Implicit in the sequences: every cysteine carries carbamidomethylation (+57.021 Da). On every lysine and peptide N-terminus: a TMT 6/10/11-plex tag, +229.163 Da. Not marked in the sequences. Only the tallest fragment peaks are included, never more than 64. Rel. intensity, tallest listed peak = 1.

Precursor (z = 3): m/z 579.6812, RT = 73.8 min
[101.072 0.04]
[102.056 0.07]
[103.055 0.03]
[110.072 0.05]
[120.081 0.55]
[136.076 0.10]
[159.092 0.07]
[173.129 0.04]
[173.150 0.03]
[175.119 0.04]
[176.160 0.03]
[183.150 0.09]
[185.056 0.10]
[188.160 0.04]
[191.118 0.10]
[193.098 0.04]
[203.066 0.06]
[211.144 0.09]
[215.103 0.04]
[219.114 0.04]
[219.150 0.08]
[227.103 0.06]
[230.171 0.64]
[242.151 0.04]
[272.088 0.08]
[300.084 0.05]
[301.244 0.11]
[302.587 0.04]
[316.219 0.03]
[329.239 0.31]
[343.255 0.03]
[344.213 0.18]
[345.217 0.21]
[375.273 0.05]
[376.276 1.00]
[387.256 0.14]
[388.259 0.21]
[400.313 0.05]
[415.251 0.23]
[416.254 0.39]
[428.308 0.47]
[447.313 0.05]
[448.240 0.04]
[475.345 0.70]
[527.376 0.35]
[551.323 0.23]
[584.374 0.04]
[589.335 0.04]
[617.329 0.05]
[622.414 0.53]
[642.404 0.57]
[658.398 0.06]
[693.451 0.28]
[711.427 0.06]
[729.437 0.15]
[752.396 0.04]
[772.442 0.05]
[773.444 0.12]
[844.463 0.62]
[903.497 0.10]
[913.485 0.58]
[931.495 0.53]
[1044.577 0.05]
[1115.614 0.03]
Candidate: VVVDSDSLAFVK 0.99
Formula: C74[13C]8H135N15[15N]2O23
Theoretical neutral mass: 1736.0126 Da
Precursor mass error: +5.3 ppm
Matched intensity: 71%
Bonds covered: 11 of 11
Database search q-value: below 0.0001
From protein: Iron-sulfur cluster assembly 2 homolog, mitochondrial (Isca2, Q9DCB8)
Organism: Mus musculus
Precursor neutral mass: 1736.022 Da
Matched peaks: 376.276 (y1) | 475.345 (y2) | 622.414 (y3) | 693.451 (y4) | 329.239 (b1) | 428.308 (b2) | 527.376 (b3) | 642.404 (b4) | 729.437 (b5) | 844.463 (b6) | 931.495 (b7) | 1044.577 (b8) | 1115.614 (b9) | 711.427 (b5-H2O) | 913.485 (b7-H2O) | 301.244 (a1) | 400.313 (a2) | 903.497 (a7) | 185.056 (internal-DS-H2O) | 191.118 (internal-AF-CO) | 203.066 (internal-DS) | 215.103 (internal-VD) | 219.114 (internal-AF) | 120.081 (imm(F)) | 230.171 (intact tag)

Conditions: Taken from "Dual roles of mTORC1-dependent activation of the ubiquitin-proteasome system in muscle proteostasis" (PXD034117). Origin (species): Mus musculus. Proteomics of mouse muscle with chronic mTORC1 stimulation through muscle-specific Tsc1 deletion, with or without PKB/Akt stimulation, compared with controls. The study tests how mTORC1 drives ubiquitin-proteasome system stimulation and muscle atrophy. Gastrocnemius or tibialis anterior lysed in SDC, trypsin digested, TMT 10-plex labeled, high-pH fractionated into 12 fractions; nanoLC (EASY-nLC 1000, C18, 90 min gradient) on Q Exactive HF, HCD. Sample conditions: material: skeletal muscle. Digestion of the proteins employed trypsin. The data come from Q Exactive HF.